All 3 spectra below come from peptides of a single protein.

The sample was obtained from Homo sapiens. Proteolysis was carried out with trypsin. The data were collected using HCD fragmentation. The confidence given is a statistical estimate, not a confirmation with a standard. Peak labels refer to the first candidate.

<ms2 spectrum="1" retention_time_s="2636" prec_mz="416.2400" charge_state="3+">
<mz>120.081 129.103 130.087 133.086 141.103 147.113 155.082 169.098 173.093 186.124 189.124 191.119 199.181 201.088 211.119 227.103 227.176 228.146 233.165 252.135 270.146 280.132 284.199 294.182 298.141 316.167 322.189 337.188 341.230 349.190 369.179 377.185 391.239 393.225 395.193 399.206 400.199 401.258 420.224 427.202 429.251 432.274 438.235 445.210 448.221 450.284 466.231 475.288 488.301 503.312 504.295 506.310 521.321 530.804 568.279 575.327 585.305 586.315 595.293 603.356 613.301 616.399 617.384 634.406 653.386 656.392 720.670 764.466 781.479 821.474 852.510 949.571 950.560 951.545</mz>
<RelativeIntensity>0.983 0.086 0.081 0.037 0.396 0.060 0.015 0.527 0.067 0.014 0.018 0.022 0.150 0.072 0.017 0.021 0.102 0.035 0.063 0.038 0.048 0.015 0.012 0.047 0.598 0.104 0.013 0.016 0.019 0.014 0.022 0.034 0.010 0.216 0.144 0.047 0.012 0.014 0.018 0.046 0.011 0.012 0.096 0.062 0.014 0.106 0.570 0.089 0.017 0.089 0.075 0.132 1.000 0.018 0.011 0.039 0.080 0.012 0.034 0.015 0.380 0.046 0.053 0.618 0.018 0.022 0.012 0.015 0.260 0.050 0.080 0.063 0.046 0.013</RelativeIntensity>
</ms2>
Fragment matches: 147.113 [y1 +K] | 294.182 [y2 +F] | 450.284 [y3 +R] | 521.321 [y4 +A] | 634.406 [y5 +L] | 781.479 [y6 +F] | 391.239 [y6^2] | 852.510 [y7 +A] | 949.571 [y8 +P] | 475.288 [y8^2] | 575.327 [y10^2 +AE] | 169.098 [b2 +PA] | 298.141 [b3 +E] | 395.193 [b4 +P] | 466.231 [b5 +A] | 613.301 [b6 +F] | 129.103 [y1-H2O] | 130.087 [y1-NH3] | 432.274 [y3-H2O] | 503.312 [y4-H2O] | 504.295 [y4-NH3] | 617.384 [y5-NH3] | 530.804 [y9-H2O^2] | 280.132 [b3-H2O] | 377.185 [b4-H2O] | 448.221 [b5-H2O] | 595.293 [b6-H2O] | 141.103 [a2] | 270.146 [a3] | 438.235 [a5] | 585.305 [a6] | 173.093 [AE-CO internal] | 201.088 [AE internal] | 227.103 [EP internal] | 228.146 [AR internal] | 316.167 [PAF internal] | 341.230 [LAR internal] | 369.179 [AEPA internal] | 429.251 [PAFL internal] | 445.210 [EPAF internal] | 488.301 [FLAR internal] | 656.392 [PAFLAR internal] | 120.081 [immonium F]
Likeliest peptide: PAEPAFLARFK - highly likely, 90%

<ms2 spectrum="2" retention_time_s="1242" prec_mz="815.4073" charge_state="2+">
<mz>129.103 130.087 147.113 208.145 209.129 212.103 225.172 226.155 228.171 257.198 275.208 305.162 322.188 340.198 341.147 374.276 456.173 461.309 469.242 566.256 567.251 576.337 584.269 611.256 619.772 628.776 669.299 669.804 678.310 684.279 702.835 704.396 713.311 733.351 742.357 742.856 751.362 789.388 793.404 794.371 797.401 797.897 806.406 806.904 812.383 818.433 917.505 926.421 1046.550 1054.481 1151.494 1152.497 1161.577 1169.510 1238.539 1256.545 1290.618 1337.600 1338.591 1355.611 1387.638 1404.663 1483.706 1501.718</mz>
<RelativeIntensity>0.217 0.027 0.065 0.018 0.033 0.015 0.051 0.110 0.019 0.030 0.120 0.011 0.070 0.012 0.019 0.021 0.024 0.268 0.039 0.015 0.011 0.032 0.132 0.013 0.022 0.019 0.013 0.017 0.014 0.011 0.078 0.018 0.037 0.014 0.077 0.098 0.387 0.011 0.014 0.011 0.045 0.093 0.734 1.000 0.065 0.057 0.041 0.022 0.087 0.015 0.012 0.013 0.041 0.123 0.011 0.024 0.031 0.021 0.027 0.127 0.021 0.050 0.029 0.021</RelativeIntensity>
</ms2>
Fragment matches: 147.113 [y1 +K] | 275.208 [y2 +K] | 374.276 [y3 +V] | 461.309 [y4 +S] | 576.337 [y5 +D] | 704.396 [y6 +Q] | 818.433 [y7 +N] | 917.505 [y8 +V] | 1046.550 [y9 +E] | 1161.577 [y10 +D] | 1290.618 [y11 +E] | 1404.663 [y12 +N] | 702.835 [y12^2] | 1501.718 [y13 +P] | 751.362 [y13^2] | 226.155 [b2 +KP] | 340.198 [b3 +N] | 469.242 [b4 +E] | 584.269 [b5 +D] | 713.311 [b6 +E] | 812.383 [b7 +V] | 926.421 [b8 +N] | 1054.481 [b9 +Q] | 1169.510 [b10 +D] | 1256.545 [b11 +S] | 628.776 [b11^2] | 1355.611 [b12 +V] | 678.310 [b12^2] | 1483.706 [b13 +K] | 742.357 [b13^2] | 129.103 [y1-H2O] | 130.087 [y1-NH3] | 257.198 [y2-H2O] | 1387.638 [y12-NH3] | 208.145 [b2-H2O] | 209.129 [b2-NH3] | 322.188 [b3-H2O] | 566.256 [b5-H2O] | 794.371 [b7-H2O] | 1151.494 [b10-H2O] | 1238.539 [b11-H2O] | 619.772 [b11-H2O^2] | 1337.600 [b12-H2O] | 1338.591 [b12-NH3] | 669.299 [b12-H2O^2] | 733.351 [b13-H2O^2] | 806.406 [p-H2O^2] | 806.904 [p-NH3^2] | 212.103 [PN internal] | 228.171 [VK internal] | 341.147 [PNE internal] | 456.173 [PNED internal] | 669.804 [b12-H2O^2+i] | 742.856 [b13^2+i] | 1152.497 [b10-H2O+i]
Likeliest peptide: KPNEDEVNQDSVKK - almost certain, 99%

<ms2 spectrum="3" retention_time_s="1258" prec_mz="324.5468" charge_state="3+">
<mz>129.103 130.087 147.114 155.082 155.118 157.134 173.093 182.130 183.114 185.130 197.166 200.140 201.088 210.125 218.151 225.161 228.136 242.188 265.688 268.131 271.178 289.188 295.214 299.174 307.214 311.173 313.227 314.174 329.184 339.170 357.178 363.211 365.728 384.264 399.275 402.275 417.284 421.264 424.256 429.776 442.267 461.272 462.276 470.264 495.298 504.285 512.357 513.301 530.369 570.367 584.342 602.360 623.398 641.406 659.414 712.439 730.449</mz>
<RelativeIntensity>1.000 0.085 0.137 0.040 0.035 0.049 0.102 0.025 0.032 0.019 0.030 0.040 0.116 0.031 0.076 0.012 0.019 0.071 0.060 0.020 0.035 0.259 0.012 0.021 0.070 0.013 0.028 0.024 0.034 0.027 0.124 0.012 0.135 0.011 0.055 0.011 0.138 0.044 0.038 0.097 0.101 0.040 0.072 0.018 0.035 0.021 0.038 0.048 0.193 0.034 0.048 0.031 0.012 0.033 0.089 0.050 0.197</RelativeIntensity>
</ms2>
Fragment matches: 147.114 [y1 +K] | 218.151 [y2 +A] | 289.188 [y3 +A] | 417.284 [y4 +K] | 530.369 [y5 +I] | 265.688 [y5^2] | 659.414 [y6 +E] | 730.449 [y7 +A] | 365.728 [y7^2] | 429.776 [y8^2 +K] | 242.188 [b2 +IK] | 313.227 [b3 +A] | 442.267 [b4 +E] | 129.103 [y1-H2O] | 130.087 [y1-NH3] | 200.140 [y2-H2O] | 271.178 [y3-H2O] | 399.275 [y4-H2O] | 641.406 [y6-H2O] | 712.439 [y7-H2O] | 421.264 [y8-NH3^2] | 225.161 [b2-NH3] | 295.214 [b3-H2O] | 424.256 [b4-H2O] | 173.093 [AE-CO internal] | 201.088 [AE internal] | 311.173 [KAE-H2O internal] | 314.174 [AEI internal] | 329.184 [KAE internal] | 384.264 [IKAA internal]
Likeliest peptide: IKAEIKAAK - almost certain, 99%

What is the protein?
Uncharacterized protein KIAA1143 (KIAA1143, Q96AT1).

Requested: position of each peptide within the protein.
PAEPAFLARFK (12-22), IKAEIKAAK (75-83), KPNEDEVNQDSVKK (120-133).

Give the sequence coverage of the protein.
They cover 34 of 154 residues (22%).